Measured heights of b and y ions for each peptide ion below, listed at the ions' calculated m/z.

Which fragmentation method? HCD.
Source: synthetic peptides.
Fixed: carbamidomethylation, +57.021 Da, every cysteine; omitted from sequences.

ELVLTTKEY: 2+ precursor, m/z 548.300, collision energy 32
182.081	22	y(1)
243.134	100	b(2)
311.124	3	y(2)
342.202	24	b(3)
377.703	1	y(6)^2
439.219	42	y(3)
455.286	2	b(4)
540.266	35	y(4)
641.314	72	y(5)
754.398	52	y(6)
853.467	25	y(7)
914.519	3	b(8)
966.551	1	y(8)

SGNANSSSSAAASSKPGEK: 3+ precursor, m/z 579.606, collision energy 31
145.061	37	b(2)
147.113	11	y(1)
259.104	75	b(3)
330.141	37	b(4)
366.698	13	y(7)^2
402.217	24	y(8)^2
430.230	77	y(4)
437.735	17	y(9)^2
444.184	8	b(5)
473.254	8	y(10)^2
516.770	16	y(11)^2
558.325	11	y(5)
560.286	45	y(12)^2
603.802	58	y(13)^2
645.357	24	y(6)
647.318	100	y(14)^2
704.339	83	y(15)^2
732.389	81	y(7)
739.858	71	y(16)^2
796.879	15	y(17)^2
803.426	86	y(8)
825.390	7	y(18)^2
874.463	62	y(9)
945.500	30	y(10)
1032.532	20	y(11)
1119.564	14	y(12)
1206.596	5	y(13)

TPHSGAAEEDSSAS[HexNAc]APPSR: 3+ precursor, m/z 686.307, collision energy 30
175.119	4	y(1)
199.108	4	b(2)
228.632	11	y(4)^2
336.167	20	b(3)
359.204	8	y(3)
423.199	8	b(4)
456.257	100	y(4)
480.220	2	b(5)
498.207	6	b(10)^2
527.294	22	y(5)
541.723	1	b(11)^2
551.257	8	b(6)
622.294	11	b(7)
751.337	8	b(8)
817.405	4	y(6)
880.380	4	b(9)
888.442	2	y(7)
975.474	5	y(8)
995.406	8	b(10)
1082.438	2	b(11)

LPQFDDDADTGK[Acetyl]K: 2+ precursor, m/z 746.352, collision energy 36
147.113	26	y(1)
211.144	21	b(2)
317.218	40	y(2)
339.203	13	b(3)
374.240	50	y(3)
475.287	97	y(4)
486.271	3	b(4)
590.314	32	y(5)
661.352	37	y(6)
689.810	31	y(12)^2
716.325	3	b(6)
776.378	34	y(7)
891.405	36	y(8)
1006.432	55	y(9)
1017.416	8	b(9)
1153.501	100	y(10)
1281.559	11	y(11)
1378.612	3	y(12)